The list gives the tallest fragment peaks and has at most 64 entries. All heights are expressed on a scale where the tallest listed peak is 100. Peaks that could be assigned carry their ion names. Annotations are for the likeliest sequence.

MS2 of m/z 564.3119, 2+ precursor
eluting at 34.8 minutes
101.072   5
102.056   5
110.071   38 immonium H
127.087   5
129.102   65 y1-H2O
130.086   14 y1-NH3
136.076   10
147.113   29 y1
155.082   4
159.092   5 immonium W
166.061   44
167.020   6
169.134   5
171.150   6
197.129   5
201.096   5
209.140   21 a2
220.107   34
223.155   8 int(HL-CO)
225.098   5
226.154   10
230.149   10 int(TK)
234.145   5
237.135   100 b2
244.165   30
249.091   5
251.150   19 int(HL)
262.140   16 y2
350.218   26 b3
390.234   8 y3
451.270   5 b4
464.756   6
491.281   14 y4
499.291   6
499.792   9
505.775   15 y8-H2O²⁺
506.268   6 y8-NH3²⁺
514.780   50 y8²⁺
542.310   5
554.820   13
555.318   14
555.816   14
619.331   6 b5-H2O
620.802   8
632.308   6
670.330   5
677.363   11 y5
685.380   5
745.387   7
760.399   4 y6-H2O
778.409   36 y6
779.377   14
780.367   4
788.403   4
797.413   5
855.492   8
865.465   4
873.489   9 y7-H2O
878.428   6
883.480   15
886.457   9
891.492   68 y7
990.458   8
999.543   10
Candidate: VHLTWTKDK
Chance of being right: 99%
Other contenders: -
Elemental formula: C52H82N14O14
Theoretical neutral mass: 1126.6135 Da
Precursor mass error: -3.8 ppm
Matched intensity: 61%
Cleavages seen: 8 of 8
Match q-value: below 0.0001
Residues the ladder does not order: none

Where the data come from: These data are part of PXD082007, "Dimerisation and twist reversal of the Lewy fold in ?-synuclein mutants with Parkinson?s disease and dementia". Sample species: Homo sapiens. Recorded for this sample: material: brain; extract: sarkosyl-insoluble fraction; clinical group: Parkinson's disease; method: label-free LC-MS/MS, Q Exactive Plus. Digestion was done with trypsin. Fragmentation type: HCD.